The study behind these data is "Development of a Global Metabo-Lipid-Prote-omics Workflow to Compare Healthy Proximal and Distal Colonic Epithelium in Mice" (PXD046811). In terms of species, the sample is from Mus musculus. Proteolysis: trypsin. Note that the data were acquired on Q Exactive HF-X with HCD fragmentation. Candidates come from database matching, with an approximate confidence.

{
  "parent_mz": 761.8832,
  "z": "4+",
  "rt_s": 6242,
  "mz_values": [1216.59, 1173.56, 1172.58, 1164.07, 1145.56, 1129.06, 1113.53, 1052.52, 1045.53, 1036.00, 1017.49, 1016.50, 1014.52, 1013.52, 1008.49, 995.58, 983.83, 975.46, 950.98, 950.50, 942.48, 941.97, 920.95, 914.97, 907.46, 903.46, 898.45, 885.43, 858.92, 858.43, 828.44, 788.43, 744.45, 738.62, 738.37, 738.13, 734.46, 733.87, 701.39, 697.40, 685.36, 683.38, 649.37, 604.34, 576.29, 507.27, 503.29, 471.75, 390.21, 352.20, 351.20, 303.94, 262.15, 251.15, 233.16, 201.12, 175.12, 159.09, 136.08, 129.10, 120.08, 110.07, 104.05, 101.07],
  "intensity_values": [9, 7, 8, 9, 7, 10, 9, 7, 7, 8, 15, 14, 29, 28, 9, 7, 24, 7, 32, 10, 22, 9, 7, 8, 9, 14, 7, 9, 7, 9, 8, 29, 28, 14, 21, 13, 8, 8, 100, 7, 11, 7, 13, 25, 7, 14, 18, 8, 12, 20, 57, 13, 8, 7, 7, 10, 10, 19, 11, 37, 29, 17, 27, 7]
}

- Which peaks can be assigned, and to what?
    101.07 Imm-Q
  104.05 Imm-M
  110.07 Imm-H
  120.08 Imm-F
  136.08 Imm-Y
  175.12 y_1
  251.15 internal HI
  262.15 y_2
  351.20 y_6 2+
  390.21 y_3
  471.75 b_8 2+
  503.29 y_4
  507.27 b_9 2+
  604.34 y_5
  683.38 y_6-H2O
  697.40 b_6
  701.39 y_6
  733.87 y_13 2+
  788.43 y_7
  828.44 b_7
  858.43 b_15 2+
  898.45 y_16-H2O 2+
  903.46 y_8
  907.46 y_16 2+
  914.97 b_16 2+
  941.97 b_17-NH3 2+
  942.48 b_8
  950.50 b_17 2+
  950.98 y_17 2+
  1013.52 b_9
  1014.52 b_18 2+
  1016.50 y_18 2+
  1017.49 y_9
  1129.06 b_20 2+
  1145.56 y_10
  1164.07 b_21-NH3 2+
  1172.58 b_21 2+
  1216.59 y_11

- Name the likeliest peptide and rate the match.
  KPPLFNMNAMSALYHIAQNDSPTLQSR (99%)

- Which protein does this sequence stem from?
  Serine/threonine-protein kinase TAO3 (Taok3, Q8BYC6), residues 218 to 244.

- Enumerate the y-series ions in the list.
  y1, y2, y3, y4, y5, y6, y7, y8, y9, y10, y11, y13, y16, y17 and y18.